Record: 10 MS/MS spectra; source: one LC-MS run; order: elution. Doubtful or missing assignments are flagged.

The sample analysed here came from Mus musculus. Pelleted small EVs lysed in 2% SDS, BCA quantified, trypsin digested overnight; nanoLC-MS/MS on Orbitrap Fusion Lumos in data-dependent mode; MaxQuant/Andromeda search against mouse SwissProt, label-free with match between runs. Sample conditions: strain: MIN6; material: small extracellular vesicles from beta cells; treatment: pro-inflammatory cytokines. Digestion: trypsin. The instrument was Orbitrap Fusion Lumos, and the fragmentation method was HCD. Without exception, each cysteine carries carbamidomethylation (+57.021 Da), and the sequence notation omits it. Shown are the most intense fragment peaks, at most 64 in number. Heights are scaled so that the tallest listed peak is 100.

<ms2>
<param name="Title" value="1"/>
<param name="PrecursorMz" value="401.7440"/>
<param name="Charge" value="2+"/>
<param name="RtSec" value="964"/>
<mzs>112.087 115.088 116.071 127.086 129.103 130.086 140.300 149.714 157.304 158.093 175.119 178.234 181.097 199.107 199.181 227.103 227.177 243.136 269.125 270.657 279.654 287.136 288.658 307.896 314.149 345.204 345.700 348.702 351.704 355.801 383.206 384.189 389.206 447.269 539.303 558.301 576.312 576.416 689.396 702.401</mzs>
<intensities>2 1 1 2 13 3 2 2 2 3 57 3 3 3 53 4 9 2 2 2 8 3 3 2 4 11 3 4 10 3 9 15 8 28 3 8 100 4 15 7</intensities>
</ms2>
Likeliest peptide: LIEGSKR (prob. 60%)
Peaks accounted for: Imm-R-NH3 = 112.087 | y1-NH3 = 158.093 | y1 = 175.119 | a2 = 199.181 | b2 = 227.177 | internal IE = 243.136 | y5-H2O++ = 279.654 | y5++ = 288.658 | y6++ = 345.204 | y4 = 447.269 | y5-H2O = 558.301 | y5 = 576.312 | y6 = 689.396

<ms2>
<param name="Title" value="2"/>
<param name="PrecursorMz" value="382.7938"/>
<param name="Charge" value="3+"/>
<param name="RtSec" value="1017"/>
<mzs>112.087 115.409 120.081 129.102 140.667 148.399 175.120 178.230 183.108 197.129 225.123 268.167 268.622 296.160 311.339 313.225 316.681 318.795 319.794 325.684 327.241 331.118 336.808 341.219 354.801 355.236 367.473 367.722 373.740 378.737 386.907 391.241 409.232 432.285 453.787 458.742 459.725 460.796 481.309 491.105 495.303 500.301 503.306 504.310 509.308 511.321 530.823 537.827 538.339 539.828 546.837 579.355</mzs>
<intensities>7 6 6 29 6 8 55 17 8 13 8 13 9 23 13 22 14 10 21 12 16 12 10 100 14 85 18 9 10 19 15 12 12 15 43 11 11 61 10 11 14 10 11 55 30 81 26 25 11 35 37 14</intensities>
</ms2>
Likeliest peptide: not identified

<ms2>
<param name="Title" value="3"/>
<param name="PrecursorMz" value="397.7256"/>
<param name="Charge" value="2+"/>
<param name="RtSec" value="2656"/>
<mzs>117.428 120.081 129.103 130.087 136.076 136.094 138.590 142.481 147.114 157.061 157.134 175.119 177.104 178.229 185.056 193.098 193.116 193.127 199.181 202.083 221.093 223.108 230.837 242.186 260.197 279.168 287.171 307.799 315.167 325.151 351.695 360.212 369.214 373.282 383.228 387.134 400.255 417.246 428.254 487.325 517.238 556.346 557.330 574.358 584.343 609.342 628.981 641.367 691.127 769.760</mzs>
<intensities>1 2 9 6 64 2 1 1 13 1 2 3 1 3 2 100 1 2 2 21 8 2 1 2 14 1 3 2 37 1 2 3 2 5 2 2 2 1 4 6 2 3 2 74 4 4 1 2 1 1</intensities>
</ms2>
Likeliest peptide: GYSNLLK (prob. 95%)
Peaks accounted for: y1-H2O = 129.103 | y1-NH3 = 130.087 | Imm-Y = 136.076 | y1 = 147.114 | a2 = 193.098 | internal SN = 202.083 | b2 = 221.093 | y2-H2O = 242.186 | y2 = 260.197 | y5-NH3++ = 279.168 | internal SNL = 315.167 | y6-H2O++ = 360.212 | y6++ = 369.214 | y3 = 373.282 | internal SNLL = 428.254 | y4 = 487.325 | b5-H2O = 517.238 | y5-H2O = 556.346 | y5-NH3 = 557.330 | y5 = 574.358

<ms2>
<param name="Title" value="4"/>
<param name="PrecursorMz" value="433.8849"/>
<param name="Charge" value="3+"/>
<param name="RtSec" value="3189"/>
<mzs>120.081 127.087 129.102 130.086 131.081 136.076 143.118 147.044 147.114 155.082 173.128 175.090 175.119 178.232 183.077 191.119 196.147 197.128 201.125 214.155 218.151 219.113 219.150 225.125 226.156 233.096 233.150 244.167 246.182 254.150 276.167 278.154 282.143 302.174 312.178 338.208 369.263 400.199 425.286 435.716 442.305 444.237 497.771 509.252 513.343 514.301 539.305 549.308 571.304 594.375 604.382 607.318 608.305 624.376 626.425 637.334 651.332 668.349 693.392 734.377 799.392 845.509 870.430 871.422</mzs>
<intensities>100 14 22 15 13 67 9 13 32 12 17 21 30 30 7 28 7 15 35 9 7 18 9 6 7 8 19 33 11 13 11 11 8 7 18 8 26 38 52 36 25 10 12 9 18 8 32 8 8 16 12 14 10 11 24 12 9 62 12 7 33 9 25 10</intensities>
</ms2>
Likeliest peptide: no reliable match

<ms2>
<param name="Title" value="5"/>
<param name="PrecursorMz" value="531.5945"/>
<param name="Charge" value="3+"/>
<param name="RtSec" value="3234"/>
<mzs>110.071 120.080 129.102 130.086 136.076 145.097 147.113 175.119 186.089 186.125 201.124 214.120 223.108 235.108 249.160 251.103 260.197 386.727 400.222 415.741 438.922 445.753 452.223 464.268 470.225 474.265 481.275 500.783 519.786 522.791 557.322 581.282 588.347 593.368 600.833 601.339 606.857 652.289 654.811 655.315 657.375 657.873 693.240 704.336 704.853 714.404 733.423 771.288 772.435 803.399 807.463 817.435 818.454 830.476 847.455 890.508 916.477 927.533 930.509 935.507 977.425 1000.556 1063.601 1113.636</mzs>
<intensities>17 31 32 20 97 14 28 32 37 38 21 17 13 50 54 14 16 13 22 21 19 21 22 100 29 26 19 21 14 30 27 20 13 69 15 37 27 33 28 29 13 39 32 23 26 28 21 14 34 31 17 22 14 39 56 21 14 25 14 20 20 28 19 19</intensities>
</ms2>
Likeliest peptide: GQVFALSTHPYGCR (prob. 75%)
Peaks accounted for: Imm-H = 110.071 | Imm-F = 120.080 | Imm-Y = 136.076 | y1 = 175.119 | b2 = 186.089 | y10++ = 581.282 | y5 = 652.289 | y11++ = 654.811 | y11++ M+1 = 655.315 | y12++ = 704.336 | y8 = 977.425

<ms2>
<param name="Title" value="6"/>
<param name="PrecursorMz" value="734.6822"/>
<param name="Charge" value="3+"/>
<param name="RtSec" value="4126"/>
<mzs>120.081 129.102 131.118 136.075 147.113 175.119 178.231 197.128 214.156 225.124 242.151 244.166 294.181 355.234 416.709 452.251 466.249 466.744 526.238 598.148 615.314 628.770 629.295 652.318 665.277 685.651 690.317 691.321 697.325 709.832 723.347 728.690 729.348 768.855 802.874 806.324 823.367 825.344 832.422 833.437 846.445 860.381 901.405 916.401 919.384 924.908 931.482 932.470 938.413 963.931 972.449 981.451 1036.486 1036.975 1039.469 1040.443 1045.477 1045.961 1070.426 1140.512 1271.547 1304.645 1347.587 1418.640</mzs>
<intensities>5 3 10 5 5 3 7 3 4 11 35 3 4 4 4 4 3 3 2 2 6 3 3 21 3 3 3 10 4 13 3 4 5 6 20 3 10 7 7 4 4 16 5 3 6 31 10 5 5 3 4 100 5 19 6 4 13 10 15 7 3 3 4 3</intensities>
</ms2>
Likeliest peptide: TCRPFVAVMTTLCDCKDK (prob. 85%)
Peaks accounted for: Imm-F = 120.081 | y1-H2O = 129.102 | y1 = 147.113 | b7++ = 416.709 | b8++ = 466.249 | prec-H2O+++ = 728.690 | y6 = 825.344 | b7 = 832.422 | b8 = 931.482 | y7 = 938.413 | y8 = 1039.469 | y9 = 1140.512 | y10 = 1271.547

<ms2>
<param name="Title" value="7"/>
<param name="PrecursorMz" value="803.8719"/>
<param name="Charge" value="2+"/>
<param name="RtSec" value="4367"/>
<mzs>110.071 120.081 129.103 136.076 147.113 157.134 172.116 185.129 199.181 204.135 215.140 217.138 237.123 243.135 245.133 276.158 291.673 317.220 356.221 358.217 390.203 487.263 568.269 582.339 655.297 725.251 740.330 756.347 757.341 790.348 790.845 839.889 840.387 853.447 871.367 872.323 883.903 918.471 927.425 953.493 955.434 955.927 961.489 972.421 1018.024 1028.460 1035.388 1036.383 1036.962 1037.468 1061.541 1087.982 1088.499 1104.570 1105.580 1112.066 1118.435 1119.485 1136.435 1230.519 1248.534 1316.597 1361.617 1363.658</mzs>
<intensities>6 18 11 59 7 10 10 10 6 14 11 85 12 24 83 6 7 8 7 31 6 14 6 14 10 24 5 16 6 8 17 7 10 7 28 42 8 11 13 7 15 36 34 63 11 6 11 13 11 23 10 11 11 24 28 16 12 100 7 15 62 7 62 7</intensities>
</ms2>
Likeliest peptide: not identified
Some peaks fit a peptide that may have been co-isolated: MLLEFTDTSYEEK, 2+, precursor 803.37. Ions: y1 = 147.113 | b2 = 245.133 | y2 = 276.158 | b3 = 358.217 | y5 = 655.297 | y7 = 871.367 | y8 = 972.421 | y9 = 1119.485 | y10 = 1248.534 | y11 = 1361.617

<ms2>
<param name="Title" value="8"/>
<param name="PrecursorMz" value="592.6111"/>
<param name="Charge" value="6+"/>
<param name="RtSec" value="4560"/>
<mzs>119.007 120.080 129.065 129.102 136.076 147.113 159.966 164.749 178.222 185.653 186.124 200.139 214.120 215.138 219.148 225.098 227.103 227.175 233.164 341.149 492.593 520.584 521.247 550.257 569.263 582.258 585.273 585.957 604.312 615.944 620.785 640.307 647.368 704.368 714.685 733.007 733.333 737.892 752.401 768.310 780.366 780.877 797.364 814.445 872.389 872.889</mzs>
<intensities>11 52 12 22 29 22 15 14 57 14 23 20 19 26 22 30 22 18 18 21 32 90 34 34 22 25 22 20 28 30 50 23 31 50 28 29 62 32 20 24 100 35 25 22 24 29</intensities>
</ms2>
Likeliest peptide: unknown

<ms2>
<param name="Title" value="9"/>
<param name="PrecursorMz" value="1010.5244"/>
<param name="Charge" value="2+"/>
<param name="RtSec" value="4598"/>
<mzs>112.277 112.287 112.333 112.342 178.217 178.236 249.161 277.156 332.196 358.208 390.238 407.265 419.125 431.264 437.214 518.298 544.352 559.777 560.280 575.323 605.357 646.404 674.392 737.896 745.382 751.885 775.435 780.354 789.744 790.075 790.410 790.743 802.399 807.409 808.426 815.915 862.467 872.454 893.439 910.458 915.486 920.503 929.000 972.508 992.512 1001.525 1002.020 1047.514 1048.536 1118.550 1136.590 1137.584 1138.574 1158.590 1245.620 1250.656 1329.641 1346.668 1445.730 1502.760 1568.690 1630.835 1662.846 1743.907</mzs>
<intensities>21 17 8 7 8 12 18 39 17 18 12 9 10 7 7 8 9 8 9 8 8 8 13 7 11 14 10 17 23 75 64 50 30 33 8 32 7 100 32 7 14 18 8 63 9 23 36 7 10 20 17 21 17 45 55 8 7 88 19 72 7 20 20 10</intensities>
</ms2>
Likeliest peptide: no confident match

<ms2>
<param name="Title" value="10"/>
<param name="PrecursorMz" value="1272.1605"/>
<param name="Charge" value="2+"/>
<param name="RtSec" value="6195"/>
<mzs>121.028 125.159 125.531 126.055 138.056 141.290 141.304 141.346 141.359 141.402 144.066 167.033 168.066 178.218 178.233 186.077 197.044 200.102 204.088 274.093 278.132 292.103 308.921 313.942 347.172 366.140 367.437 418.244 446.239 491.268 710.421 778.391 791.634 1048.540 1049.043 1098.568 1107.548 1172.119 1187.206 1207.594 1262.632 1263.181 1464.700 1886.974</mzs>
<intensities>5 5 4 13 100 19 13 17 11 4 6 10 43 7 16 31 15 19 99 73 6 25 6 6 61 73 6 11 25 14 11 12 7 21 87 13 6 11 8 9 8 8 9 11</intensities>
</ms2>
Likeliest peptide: not identified